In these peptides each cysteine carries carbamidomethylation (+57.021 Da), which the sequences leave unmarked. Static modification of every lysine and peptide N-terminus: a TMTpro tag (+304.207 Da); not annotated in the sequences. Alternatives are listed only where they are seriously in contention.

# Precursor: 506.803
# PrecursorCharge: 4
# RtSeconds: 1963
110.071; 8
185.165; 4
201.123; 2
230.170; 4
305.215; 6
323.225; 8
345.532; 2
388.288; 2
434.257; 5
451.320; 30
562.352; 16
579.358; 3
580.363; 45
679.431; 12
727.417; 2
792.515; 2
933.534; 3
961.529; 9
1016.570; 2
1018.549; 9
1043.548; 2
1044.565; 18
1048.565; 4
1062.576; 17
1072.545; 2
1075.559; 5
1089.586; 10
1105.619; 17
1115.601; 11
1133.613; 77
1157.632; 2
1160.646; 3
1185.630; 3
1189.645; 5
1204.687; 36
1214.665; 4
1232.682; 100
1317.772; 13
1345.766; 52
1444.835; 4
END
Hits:
1. EHRPHTAVLVEK | almost certain, 99%
Monoisotopic mass: 2023.1824 Da
Explained intensity: 87%
Precursor neutral mass: 2023.183 Da
Ion assignments:
451.320 → y(1)
580.363 → y(2)
679.431 → y(3)
792.515 → y(4)
434.257 → b(1)
727.417 → b(3)
961.529 → b(5)
1062.576 → b(6)
1133.613 → b(7)
1232.682 → b(8)
1345.766 → b(9)
1444.835 → b(10)
562.352 → y(2)-H2O
1044.565 → b(6)-H2O
1115.601 → b(7)-H2O
1214.665 → b(8)-H2O
933.534 → a(5)
1105.619 → a(7)
1204.687 → a(8)
1317.772 → a(9)
110.071 → Imm-H
305.215 → whole tag

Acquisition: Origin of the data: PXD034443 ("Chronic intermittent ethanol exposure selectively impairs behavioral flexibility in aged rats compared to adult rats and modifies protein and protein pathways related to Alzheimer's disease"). Sample species: Rattus norvegicus. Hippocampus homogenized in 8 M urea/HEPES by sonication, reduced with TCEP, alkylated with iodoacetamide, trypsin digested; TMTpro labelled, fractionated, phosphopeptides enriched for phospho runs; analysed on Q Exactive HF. Conditions of this sample: material: hippocampus; time: young adult (8 weeks old at start); tmt mix: ethanol gavage and water gavage rats; fraction: 1. Proteolytic enzyme: trypsin. Data were collected on Q Exactive HF.